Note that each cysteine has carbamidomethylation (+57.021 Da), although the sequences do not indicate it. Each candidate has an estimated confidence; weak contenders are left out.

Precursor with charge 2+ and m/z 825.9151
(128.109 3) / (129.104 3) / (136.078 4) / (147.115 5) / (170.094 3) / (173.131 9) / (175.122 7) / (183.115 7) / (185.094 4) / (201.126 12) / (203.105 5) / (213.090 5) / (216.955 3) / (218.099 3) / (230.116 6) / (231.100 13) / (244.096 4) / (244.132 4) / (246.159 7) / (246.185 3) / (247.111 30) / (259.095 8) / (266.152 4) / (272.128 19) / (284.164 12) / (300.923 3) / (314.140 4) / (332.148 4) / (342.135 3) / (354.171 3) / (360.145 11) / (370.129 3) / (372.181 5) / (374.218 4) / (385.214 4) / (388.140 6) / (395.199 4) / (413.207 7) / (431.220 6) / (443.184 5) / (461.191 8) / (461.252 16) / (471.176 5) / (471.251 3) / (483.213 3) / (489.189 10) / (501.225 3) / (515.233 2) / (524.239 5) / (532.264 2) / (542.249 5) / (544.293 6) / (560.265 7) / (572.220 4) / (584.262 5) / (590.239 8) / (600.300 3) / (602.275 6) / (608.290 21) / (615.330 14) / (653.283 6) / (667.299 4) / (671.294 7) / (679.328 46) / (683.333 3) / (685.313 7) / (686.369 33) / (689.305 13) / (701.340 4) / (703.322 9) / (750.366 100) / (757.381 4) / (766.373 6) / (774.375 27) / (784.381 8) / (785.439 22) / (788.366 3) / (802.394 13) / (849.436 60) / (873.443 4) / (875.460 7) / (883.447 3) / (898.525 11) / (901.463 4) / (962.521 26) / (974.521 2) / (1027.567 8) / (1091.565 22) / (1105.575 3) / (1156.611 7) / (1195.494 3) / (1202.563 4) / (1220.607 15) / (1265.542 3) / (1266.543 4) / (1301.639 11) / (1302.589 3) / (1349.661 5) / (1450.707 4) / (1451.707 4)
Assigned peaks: {"a_2": 173.131, "y_1": 175.122, "b_2-18": 183.115, "int. TT-18": 185.094, "b_2": 201.126, "int. TT": 203.105, "int. TE-18": 213.090, "int. TE": 231.100, "y_2": 246.159, "int. EE": 259.095, "b_3-18": 284.164, "int. TTE-18": 314.140, "int. TTE": 332.148, "int. TEE-18": 342.135, "int. EEL-18": 354.171, "int. TEE": 360.145, "int. EEE-18": 370.129, "int. EEL": 372.181, "y_3": 374.218, "int. EEE": 388.140, "b_4-18": 413.207, "b_4": 431.220, "int. TTEE": 461.191, "y_4": 461.252, "int. EELV": 471.251, "int. TEEE": 489.189, "int. EEEL": 501.225, "b_5-18": 542.249, "y_5-64": 544.293, "b_5": 560.265, "y_5": 608.290, "y_6-64": 615.330, "b_6-18": 671.294, "y_6": 679.328, "y_7-64": 686.369, "b_6": 689.305, "y_7": 750.366, "b_7-18": 784.381, "y_8-64": 785.439, "b_7": 802.394, "y_8": 849.436, "b_8-18": 883.447, "y_9-64": 898.525, "b_8": 901.463, "y_9": 962.521, "y_10-64": 1027.567, "y_10": 1091.565, "y_11-64": 1156.611, "y_11": 1220.607, "y_12": 1349.661, "y_13": 1450.707, "y_13 iso1": 1451.707}
Best hit: VTTEEELVAAM(+15.99)SQAR - confident, 99%
PTMs: oxidation on M11
Calculated mass: 1649.7931 Da
Precursor mass error: +13.7 ppm
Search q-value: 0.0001
Protein's organism: Carnobacterium maltaromaticum
Observed mass: 1649.816 Da
Order taken from the database: V1-T2

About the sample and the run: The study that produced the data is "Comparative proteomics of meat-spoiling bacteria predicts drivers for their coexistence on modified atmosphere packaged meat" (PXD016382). Sample conditions: material: bacterial cells; medium: meat simulation medium; time: exponential growth phase. Digestion of the proteins employed trypsin. These are HCD spectra acquired on Q Exactive HF-X.